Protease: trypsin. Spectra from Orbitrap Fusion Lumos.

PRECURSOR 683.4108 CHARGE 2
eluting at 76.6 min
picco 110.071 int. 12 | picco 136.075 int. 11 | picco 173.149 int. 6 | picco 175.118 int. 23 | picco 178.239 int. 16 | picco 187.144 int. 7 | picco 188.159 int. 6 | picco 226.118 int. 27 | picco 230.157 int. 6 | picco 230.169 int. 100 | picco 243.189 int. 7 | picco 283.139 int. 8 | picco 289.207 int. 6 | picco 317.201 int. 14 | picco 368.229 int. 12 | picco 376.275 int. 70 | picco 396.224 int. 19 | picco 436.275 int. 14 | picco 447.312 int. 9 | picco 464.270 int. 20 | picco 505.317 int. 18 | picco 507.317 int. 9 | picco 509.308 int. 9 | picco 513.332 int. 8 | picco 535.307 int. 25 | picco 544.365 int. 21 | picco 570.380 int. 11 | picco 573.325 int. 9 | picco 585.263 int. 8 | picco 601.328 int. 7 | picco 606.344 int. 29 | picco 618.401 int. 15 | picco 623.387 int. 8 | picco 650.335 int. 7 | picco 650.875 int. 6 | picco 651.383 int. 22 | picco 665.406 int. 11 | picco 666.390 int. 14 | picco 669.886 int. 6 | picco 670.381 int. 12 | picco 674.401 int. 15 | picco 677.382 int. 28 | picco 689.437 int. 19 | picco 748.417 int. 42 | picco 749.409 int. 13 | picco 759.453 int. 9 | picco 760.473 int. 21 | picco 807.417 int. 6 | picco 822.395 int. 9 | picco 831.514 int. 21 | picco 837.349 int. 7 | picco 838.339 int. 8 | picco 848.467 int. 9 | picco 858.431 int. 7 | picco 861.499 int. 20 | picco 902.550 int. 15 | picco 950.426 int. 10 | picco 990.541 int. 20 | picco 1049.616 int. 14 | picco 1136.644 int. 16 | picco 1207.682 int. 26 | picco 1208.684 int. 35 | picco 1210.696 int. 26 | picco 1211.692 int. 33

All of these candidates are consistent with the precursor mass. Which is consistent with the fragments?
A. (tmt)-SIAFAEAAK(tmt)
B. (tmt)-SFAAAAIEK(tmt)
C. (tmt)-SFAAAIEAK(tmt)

The answer is B. The b and y ions that match come to 6 for A, 16 for B and 13 for C.

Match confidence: very strong, 99%
Identified fragments:
376.275 y1
505.317 y2
618.401 y3
689.437 y4
760.473 y5
831.514 y6
902.550 y7
1049.616 y8
317.201 b1
464.270 b2
535.307 b3
606.344 b4
677.382 b5
748.417 b6
861.499 b7
990.541 b8
289.207 a1
436.275 a2
507.317 a3
674.401 parent-H2O 2+
230.169 cleaved tag